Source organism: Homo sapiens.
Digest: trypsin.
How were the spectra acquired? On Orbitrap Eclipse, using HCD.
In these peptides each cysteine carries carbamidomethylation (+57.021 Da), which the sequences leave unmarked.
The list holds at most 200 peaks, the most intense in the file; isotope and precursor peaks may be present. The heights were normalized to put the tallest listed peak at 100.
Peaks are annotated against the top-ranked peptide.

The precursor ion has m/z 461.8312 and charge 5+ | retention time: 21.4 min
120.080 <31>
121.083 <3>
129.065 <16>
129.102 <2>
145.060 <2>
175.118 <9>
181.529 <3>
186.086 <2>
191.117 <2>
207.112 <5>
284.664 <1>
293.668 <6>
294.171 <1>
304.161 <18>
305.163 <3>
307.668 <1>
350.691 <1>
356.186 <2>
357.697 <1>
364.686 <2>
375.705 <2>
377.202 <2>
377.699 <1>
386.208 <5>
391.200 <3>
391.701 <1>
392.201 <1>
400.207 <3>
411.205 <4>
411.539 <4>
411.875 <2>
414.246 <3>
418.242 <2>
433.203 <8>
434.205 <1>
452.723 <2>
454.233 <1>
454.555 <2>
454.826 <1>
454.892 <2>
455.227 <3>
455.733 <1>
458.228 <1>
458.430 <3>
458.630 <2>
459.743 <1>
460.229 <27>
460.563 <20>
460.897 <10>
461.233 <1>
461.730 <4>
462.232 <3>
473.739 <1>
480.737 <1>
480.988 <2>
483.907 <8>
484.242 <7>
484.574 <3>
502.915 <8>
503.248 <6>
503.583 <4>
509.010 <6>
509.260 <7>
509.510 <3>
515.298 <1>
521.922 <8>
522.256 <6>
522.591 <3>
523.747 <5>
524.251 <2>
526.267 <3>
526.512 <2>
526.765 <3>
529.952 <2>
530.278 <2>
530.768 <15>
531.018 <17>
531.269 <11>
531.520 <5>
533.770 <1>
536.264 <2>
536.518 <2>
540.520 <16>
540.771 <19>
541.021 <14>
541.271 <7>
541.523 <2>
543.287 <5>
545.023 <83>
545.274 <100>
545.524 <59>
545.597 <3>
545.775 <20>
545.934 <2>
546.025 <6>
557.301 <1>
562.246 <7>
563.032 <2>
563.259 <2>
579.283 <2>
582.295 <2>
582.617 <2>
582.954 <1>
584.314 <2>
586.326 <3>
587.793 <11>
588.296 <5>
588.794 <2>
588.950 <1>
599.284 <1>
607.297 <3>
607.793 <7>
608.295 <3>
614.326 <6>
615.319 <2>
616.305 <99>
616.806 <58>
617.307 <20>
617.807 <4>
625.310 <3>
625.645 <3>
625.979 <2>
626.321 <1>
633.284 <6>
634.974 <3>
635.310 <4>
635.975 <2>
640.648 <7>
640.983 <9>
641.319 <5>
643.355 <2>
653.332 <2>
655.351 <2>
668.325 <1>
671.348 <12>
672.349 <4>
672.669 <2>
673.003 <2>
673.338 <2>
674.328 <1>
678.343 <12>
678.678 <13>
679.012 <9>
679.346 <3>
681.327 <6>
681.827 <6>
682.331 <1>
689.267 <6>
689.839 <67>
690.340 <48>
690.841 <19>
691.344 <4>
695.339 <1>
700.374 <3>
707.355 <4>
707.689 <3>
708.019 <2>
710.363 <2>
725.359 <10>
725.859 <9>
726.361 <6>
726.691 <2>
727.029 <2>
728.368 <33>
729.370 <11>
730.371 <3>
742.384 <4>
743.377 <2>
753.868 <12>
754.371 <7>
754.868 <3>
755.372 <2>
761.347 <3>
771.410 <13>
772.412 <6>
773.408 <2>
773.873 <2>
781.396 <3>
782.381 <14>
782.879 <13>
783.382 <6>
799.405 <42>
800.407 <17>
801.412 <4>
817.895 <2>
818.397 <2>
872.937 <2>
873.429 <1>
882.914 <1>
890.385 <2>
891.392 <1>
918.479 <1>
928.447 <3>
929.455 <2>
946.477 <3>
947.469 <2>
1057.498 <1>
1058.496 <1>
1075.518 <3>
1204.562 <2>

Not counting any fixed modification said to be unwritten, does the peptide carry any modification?
None.

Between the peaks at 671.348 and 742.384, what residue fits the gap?
Here the gap is 71.036, a match for alanine (A) with its residue mass of 71.037.

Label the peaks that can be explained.
175.118 y1 +R; 304.161 y2 +E; 433.203 y3 +E; 562.246 y4 +E; 633.284 y5 +A; 761.347 y6 +Q; 890.385 y7 +E; 523.747 y8 2+ +R; 587.793 y9 2+ +K; 616.305 y10 2+ +G; 411.205 y10 3+; 689.839 y11 2+ +F; 460.229 y11 3+; 725.359 y12 2+ +A; 483.907 y12 3+; 753.868 y13 2+ +G; 502.915 y13 3+; 782.381 y14 2+ +G; 521.922 y14 3+; 817.895 y15 2+ +A; 545.597 y15 3+; 640.648 y17 3+ +RE; 678.343 y18 3+ +I; 707.355 y19 3+ +S; 129.065 b2 +GA; 186.086 b3 +G; 671.348 b7; 742.384 b8 +A; 799.405 b9 +G; 400.207 b9 2+; 579.283 y9-NH3 2+; 607.297 y10-H2O 2+; 607.793 y10-NH3 2+; 681.327 y11-NH3 2+; 773.873 y14-NH3 2+; 653.332 b7-H2O; 781.396 b9-H2O; 391.200 b9-H2O 2+; 455.227 b11-H2O 2+; 1057.498 b12-NH3; 928.447 b19-NH3 2+; 643.355 a7; 771.410 a9; 458.228 precursor-H2O 5+; 458.430 precursor-NH3 5+; 145.060 internal GS; 414.246 internal KRE; 120.080 imm F; 121.083 imm F M+1; 305.163 y2 M+1; 391.701 b9-H2O 2+ M+1; 392.201 b9-H2O 2+ M+2; 411.539 y10 3+ M+1; 411.875 y10 3+ M+2; 434.205 y3 M+1; 455.733 b11-H2O 2+ M+1; 458.630 precursor-NH3 5+ M+1; 460.563 y11 3+ M+1; 460.897 y11 3+ M+2; 461.233 y11 3+ M+3; 484.242 y12 3+ M+1; 484.574 y12 3+ M+2; 503.248 y13 3+ M+1; 503.583 y13 3+ M+2; 522.256 y14 3+ M+1; 522.591 y14 3+ M+2; 524.251 y8 2+ M+1; 545.934 y15 3+ M+1; 588.296 y9 2+ M+1; 588.794 y9 2+ M+2; 608.295 y10-NH3 2+ M+1; 616.806 y10 2+ M+1; 617.307 y10 2+ M+2; 617.807 y10 2+ M+3; 640.983 y17 3+ M+1; 641.319 y17 3+ M+2; 672.349 b7 M+1; 678.678 y18 3+ M+1; 679.012 y18 3+ M+2; 679.346 y18 3+ M+3; 681.827 y11-NH3 2+ M+1; 682.331 y11-NH3 2+ M+2; 690.340 y11 2+ M+1; 690.841 y11 2+ M+2; 691.344 y11 2+ M+3; 707.689 y19 3+ M+1; 708.019 y19 3+ M+2; 725.859 y12 2+ M+1; 726.361 y12 2+ M+2; 754.371 y13 2+ M+1; 754.868 y13 2+ M+2; 755.372 y13 2+ M+3; 772.412 a9 M+1; 782.879 y14 2+ M+1; 783.382 y14 2+ M+2; 800.407 b9 M+1; 801.412 b9 M+2; 818.397 y15 2+ M+1; 891.392 y7 M+1; 1058.496 b12-NH3 M+1

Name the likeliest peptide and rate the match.
GAGSIREAGGAFGKREQAEEER 0.99

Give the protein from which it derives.
ATPase inhibitor, mitochondrial (ATP5IF1, Q9UII2), residues 36 to 57.

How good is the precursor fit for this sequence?
Referenced to the computed m/z of 461.8314, the error is -0.5 ppm.